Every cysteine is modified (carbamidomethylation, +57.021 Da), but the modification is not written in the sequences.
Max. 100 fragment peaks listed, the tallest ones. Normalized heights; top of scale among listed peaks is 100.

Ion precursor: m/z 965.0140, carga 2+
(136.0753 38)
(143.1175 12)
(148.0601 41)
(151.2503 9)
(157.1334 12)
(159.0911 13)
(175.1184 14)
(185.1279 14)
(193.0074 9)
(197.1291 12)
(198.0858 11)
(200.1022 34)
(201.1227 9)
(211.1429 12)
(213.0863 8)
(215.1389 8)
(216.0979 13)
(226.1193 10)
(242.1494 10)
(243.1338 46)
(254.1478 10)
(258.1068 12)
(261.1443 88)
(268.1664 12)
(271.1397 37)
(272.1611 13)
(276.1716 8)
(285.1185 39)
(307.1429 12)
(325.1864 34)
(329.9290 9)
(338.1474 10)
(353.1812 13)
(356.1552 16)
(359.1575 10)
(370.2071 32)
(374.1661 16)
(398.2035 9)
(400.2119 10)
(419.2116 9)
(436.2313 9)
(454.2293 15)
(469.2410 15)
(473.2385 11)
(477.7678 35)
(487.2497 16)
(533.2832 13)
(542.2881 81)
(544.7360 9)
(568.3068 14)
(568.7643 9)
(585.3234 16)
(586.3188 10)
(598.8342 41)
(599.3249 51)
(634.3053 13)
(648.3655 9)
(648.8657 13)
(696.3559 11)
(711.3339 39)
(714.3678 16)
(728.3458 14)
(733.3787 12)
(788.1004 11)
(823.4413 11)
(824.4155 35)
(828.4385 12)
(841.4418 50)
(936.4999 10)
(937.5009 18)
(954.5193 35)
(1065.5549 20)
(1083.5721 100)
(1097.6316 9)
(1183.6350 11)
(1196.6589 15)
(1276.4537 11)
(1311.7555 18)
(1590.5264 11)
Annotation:
ion	m/z
y1	148.0601
y2	261.1443
y4	419.2116
y7	634.3053
y8	733.3787
b2	200.1022
b3	271.1397
b4	370.2071
b6	599.3249
b7	728.3458
b8	841.4418
b9	954.5193
b10	1083.5721
b11	1196.6589
y2-H2O	243.1338
y9-H2O	828.4385
y12-H2O	1183.6350
b4-NH3	353.1812
b5-NH3	454.2293
b7-NH3	711.3339
b8-H2O	823.4413
b8-NH3	824.4155
b9-H2O	936.4999
b9-NH3	937.5009
b10-H2O	1065.5549
int AL-CO	157.1334
int AL	185.1279
int SGA-H2O	198.0858
int VT	201.1227
int SGA	216.0979
int AAV	242.1494
int AVT-H2O	254.1478
int QE	258.1068
int AVT	272.1611
int TQE	359.1575
Interpretation: QAAVTQELLEIVSGASALE, probability 0.99
Calculated monoisotopic mass: 1928.0102 Da
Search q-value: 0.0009
Protein: ATP synthase gamma chain, chloroplastic (AtpC, B7G0M9)
Measured neutral mass: 1928.013 Da
Order taken from the database: Q1-A2, T5-Q6, S13-A15, S16-A17

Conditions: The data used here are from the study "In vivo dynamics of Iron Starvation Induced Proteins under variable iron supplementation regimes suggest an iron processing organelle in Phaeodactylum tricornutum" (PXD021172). Species of origin: Phaeodactylum tricornutum. Sample details: material: cells. The peptides come from proteins digested with trypsin. Data acquired on Q Exactive Plus.